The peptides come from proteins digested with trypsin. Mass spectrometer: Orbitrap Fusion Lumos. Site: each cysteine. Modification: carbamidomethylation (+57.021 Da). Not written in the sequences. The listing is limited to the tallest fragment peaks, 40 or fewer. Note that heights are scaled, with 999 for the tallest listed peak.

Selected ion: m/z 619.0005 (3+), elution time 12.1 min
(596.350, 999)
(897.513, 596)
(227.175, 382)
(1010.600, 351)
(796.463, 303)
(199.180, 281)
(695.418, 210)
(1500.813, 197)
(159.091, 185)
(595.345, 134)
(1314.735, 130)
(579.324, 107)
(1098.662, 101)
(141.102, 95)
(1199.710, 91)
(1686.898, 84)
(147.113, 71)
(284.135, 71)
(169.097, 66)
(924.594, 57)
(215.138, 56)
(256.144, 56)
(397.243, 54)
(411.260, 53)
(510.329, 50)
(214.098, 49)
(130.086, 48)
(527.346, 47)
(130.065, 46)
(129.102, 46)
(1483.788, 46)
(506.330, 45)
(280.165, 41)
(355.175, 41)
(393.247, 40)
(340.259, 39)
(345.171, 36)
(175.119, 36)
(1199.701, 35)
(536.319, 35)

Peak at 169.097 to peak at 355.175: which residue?
Observed difference: 186.078. Matching residue: tryptophan (W). Residue mass: 186.079.

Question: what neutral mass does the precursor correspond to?
1853.980 Da, where the mass equals 3 times (m/z − 1.00728).

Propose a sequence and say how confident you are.
APWWDTSSGALRPVALK
Confidence: confident, 99%

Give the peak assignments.
1500.813  y14
159.091  W immonium
1314.735  y13
1098.662  y11
141.102  a2
1199.710  y12
1686.898  y15
147.113  y1
169.097  b2
924.594  y9
510.329  y5-NH3
130.086  y1-NH3
129.102  y1-H2O
1483.788  y14-NH3
355.175  b3